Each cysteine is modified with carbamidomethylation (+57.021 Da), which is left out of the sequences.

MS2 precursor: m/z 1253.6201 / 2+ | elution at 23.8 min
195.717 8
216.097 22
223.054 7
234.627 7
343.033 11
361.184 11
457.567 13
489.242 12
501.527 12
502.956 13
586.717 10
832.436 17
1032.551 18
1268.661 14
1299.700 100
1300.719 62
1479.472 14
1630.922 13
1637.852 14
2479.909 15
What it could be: {"SQVFSTAEDNQPAVSIMVLQGER": "90%"}
Explained intensity: 46%; Cleavages seen: 6 of 22; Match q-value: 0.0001; Source protein: Chaperone protein DnaK (dnaK, P55994); Species: Helicobacter pylori; Order not shown by the fragments: S1-Q2, V3-Q11, P12-V14, S15-I16, M17-L19, G21-R23
Fragment assignments:
1299.700 y(12)
216.097 b(2)
1032.551 y(9)
832.436 y(7)
489.242 y(4)
361.184 y(3)

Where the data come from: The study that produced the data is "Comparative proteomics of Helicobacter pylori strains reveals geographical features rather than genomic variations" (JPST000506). Sample conditions: organism: Helicobacter pylori. Digestion: trypsin.